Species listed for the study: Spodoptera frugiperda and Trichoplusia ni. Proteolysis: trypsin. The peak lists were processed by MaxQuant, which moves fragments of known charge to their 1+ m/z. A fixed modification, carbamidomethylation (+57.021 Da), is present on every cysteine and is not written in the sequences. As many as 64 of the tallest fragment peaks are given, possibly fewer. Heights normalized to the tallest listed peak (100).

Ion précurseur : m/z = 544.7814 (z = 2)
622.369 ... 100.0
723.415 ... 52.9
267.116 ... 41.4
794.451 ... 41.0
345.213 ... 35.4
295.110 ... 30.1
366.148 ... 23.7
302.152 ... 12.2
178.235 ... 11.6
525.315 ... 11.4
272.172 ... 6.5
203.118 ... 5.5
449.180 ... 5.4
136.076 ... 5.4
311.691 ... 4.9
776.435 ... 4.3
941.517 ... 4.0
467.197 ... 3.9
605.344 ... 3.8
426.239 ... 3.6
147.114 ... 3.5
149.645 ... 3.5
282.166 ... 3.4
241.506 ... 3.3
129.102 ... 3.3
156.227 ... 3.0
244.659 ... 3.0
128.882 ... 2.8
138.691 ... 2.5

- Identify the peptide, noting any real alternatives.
  M(ox)FATPPPGVR
Est. probability: 0.99

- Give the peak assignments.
  525.315 y(5), 622.369 y(6), 311.691 y(6)(2+), 723.415 y(7), 794.451 y(8), 941.517 y(9), 295.110 b(2), 366.148 b(3), 467.197 b(4), 605.344 y(6)-NH3, 776.435 y(8)-H2O, 302.152 b(3)-CH4SO, 449.180 b(4)-H2O, 267.116 a(2)

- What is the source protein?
  ATP-dependent RNA helicase DHX30-like (LOC113499703, A0A7E5W767, Trichoplusia ni), residues 592 to 601.